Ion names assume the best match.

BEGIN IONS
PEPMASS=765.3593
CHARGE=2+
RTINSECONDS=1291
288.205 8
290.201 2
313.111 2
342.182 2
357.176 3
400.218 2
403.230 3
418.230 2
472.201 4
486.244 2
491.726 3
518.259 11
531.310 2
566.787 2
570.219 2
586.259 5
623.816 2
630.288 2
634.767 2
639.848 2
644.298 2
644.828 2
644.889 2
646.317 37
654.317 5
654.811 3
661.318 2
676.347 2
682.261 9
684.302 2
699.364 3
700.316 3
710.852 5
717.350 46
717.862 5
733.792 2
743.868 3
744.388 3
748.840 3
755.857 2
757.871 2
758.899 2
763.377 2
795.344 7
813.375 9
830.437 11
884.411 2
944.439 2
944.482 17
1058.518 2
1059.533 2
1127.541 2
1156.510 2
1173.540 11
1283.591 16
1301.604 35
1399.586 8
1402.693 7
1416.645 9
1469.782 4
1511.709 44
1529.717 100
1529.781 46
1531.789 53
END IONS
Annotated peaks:
ion	m/z
y2	288.205
b3	357.176
y3	403.230
b4	472.201
y4	518.259
y5	646.317
y6-17	700.316
y6	717.350
b7	813.375
y7	830.437
b8	884.411
y8	944.482
y9	1058.518
y10-17	1156.510
y10	1173.540
y11-18	1283.591
y11	1301.604
y12-17	1399.586
y12	1416.645
p	1529.717
Match: LDQN[Deamidated]NNLAQDDLR (confidence 98%)
Modified residues: deamidation on N4
Monoisotopic mass: 1528.7118 Da
Mass error: -5.0 ppm
Matched intensity: 56%
Cleavages seen: 11 of 12
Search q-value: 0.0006
From protein: TonB-dependent receptor (CCNA_03249, A0A0H3CBW4)
Location: 310-322
Order not fixed by the main ion series: L12-R13

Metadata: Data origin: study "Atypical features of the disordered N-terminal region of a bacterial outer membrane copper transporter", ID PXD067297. In terms of species, the sample is from Caulobacter vibrioides NA1000. Sample details: strain: NA1000; medium: PYE. The proteins were cleaved with trypsin. Tandem mass spectra were obtained on timsTOF Pro.